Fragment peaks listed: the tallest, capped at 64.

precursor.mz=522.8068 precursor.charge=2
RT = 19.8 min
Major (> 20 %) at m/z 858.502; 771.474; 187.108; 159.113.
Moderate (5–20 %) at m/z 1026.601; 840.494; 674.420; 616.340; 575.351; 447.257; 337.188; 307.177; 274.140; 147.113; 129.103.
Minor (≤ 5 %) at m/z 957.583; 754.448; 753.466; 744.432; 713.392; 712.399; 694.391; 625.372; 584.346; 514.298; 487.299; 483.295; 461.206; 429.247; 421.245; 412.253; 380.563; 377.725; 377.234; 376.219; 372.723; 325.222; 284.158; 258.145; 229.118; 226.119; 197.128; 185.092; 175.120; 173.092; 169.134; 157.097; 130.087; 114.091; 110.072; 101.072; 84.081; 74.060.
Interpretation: SVSPVKATQK [secure]
Error: +1.5 ppm | Backbone bonds with an ion: 8 of 9 | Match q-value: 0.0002 | Protein match: GAS2-like protein 3 (GAS2L3, Q86XJ1) | Location: 568-577 | Observed mass: 1043.599 Da | Order taken from the database: T8-Q9
What each peak is:
- imm. T, 74.060
- imm. K-NH3, 84.081
- imm. Q, 101.072
- y1-H2O, 129.103
- y1-NH3, 130.087
- y1, 147.113
- SP-CO internal, 157.097
- a2, 159.113
- PV-CO internal, 169.134
- AT internal, 173.092
- SP internal, 185.092
- b2, 187.108
- PV internal, 197.128
- y2-NH3, 258.145
- b3, 274.140
- PVK internal, 325.222
- y3, 376.219
- y7-H2O^2, 377.234
- y7-NH3^2, 377.725
- SPVK internal, 412.253
- y8-NH3^2, 421.245
- y4-H2O, 429.247
- y4, 447.257
- precursor-NH3^2, 514.298
- y5, 575.351
- PVKATQ internal, 625.372
- y6, 674.420
- y7-H2O, 753.466
- y7-NH3, 754.448
- y7, 771.474
- y8-H2O, 840.494
- y8, 858.502
- y9, 957.583

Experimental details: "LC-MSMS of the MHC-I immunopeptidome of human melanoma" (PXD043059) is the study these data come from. Material from Homo sapiens was analysed. Recorded for this sample: extract: MHC class I immunoprecipitated peptides. Digestion protocol: none (no protease). The peptides were measured on orbitrap.